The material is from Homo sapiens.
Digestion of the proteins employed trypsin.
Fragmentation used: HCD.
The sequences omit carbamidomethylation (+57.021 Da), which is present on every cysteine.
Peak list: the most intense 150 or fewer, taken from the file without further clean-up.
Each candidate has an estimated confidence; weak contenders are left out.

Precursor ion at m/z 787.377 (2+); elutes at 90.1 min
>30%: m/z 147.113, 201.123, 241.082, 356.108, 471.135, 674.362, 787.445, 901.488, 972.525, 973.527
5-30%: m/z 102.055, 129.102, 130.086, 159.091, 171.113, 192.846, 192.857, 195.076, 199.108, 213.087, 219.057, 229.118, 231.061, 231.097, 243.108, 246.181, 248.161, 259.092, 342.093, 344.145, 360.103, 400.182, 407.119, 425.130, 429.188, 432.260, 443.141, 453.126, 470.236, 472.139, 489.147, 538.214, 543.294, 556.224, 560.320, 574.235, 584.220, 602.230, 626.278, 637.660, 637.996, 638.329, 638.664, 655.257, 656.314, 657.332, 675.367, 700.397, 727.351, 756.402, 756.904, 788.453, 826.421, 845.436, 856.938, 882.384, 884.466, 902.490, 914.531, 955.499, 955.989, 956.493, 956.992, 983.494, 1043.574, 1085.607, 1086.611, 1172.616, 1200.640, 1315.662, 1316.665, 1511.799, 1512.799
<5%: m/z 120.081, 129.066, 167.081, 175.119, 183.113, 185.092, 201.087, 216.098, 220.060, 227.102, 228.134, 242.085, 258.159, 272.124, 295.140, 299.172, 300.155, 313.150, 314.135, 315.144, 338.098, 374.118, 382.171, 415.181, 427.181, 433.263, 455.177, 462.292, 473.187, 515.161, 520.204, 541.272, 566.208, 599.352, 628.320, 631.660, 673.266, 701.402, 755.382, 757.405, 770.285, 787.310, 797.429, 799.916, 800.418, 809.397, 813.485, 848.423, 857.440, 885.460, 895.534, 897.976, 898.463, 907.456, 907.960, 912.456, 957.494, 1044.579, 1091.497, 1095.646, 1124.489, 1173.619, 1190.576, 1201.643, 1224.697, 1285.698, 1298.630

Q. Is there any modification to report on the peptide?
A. Yes, the peptide bears deamidation on Q1.

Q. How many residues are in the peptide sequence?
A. Peptide length = 13 residues.

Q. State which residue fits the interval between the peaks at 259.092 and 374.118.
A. The separation is 115.026, consistent with aspartate (D) at residue mass 115.027.

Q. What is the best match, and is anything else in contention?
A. Q(deam)EDDLANINQWVK - 99%

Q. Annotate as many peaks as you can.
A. 102.055 (a1), 129.102 (y1-H2O), 130.086 (y1-NH3), 147.113 (y1), 159.091 (imm(W)), 201.123 (int(DL-CO)), 228.134 (int(NI)), 229.118 (int(DL)), 231.061 (int(DD)), 231.097 (a2), 241.082 (b2-H2O), 242.085 (b2-H2O M+1), 243.108 (int(NQ)), 246.181 (y2), 259.092 (b2), 299.172 (int(LAN)), 300.155 (int(DLA)), 315.144 (int(QW)), 342.093 (int(EDD-H2O)), 344.145 (int(DDL)), 356.108 (b3-H2O), 360.103 (int(EDD)), 374.118 (b3), 415.181 (int(DDLA)), 429.188 (int(NQW)), 432.260 (y3), 433.263 (y3 M+1), 470.236 (int(NINQ)), 471.135 (b4-H2O), 472.139 (b4-H2O M+1), 473.187 (int(EDDL)), 489.147 (b4), 543.294 (y4-NH3), 560.320 (y4), 574.235 (a5), 584.220 (b5-H2O), 602.230 (b5), 655.257 (b6-H2O), 657.332 (y5-NH3), 673.266 (b6), 674.362 (y5), 675.367 (y5 M+1), 770.285 (b7-NH3), 882.384 (b8-H2O), 884.466 (y7-NH3), 901.488 (y7), 902.490 (y7 M+1), 955.499 (y8-NH3), 972.525 (y8), 973.527 (y8 M+1), 1085.607 (y9), 1086.611 (y9 M+1), 1124.489 (b10-H2O), 1200.640 (y10), 1201.643 (y10 M+1), 1298.630 (y11-NH3), 1315.662 (y11), 1316.665 (y11 M+1)

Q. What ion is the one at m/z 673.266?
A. Ion b6 is the peak at m/z 673.266: the first 6 residues (QEDDLA), charge 1+.

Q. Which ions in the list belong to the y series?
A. y1, y2, y3, y4, y5, y7, y8, y9, y10 and y11.